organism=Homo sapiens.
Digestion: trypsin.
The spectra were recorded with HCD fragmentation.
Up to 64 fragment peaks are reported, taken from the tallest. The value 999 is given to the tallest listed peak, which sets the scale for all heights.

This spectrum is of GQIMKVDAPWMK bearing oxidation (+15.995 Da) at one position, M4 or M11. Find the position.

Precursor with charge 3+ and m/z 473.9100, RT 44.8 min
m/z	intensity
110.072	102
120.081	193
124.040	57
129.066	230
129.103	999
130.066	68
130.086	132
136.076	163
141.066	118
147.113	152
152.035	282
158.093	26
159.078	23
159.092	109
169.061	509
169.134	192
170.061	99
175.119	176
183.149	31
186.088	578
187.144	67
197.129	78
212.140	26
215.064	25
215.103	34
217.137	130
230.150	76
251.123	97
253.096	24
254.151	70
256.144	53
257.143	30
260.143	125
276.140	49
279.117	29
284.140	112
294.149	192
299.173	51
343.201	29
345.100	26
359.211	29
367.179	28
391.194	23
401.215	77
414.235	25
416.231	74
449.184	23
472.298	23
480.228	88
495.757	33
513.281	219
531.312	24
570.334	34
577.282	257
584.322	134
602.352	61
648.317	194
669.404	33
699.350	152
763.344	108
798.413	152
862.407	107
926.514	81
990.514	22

It is M11, and not M4, that fits y(2) at 294.149, y(4) at 577.282 and y(5) at 648.317. M11 carries the modification: GQIMKVDAPWM[Oxidation]K.

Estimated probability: 99%
Fragment ions: 129.103 y(1)-18; 130.086 y(1)-17; 147.113 y(1); 158.093 a(2); 159.092 immonium W; 169.061 b(2)-17; 186.088 b(2); 230.150 y(2)-64; 276.140 y(2)-18; 294.149 y(2); 299.173 b(3); 359.211 internal MKV; 414.235 internal KVDA; 416.231 y(3)-64; 472.298 internal IMKV; 480.228 y(3); 495.757 y(8)(2+); 513.281 y(4)-64; 577.282 y(4); 584.322 y(5)-64; 648.317 y(5); 699.350 y(6)-64; 763.344 y(6); 798.413 y(7)-64; 862.407 y(7); 926.514 y(8)-64; 990.514 y(8)